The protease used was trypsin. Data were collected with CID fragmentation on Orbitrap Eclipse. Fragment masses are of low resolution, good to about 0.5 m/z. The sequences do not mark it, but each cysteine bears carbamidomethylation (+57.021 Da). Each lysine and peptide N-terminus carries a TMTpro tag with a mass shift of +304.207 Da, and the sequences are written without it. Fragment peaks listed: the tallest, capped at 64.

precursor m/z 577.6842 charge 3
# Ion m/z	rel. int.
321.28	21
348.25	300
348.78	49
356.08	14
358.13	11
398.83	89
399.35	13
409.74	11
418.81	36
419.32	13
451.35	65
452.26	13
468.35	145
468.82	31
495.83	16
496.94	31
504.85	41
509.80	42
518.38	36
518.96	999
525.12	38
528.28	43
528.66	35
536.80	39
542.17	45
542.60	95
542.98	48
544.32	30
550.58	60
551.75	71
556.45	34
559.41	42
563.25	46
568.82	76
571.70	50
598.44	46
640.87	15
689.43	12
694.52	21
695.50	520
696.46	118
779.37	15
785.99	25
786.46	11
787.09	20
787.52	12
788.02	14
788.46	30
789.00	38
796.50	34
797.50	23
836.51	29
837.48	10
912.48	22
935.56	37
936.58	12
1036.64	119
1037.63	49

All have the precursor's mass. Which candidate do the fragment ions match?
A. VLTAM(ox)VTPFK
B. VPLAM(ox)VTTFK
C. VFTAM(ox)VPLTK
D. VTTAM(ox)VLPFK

A (VLTAM(ox)VTPFK). Matched b and y ions stand at 10 for A, 3 for B, 3 for C and 8 for D.

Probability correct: 99%
Peak identities:
348.25: y3++
398.83: y4++
418.81: b5++
451.35: y1
452.26: y1 iso1
468.35: b6++
518.96: b7++
598.44: y2
695.50: y3
696.46: y3 iso1
796.50: y4
836.51: b5
837.48: b5 iso1
935.56: b6
936.58: b6 iso1
1036.64: b7
1037.63: b7 iso1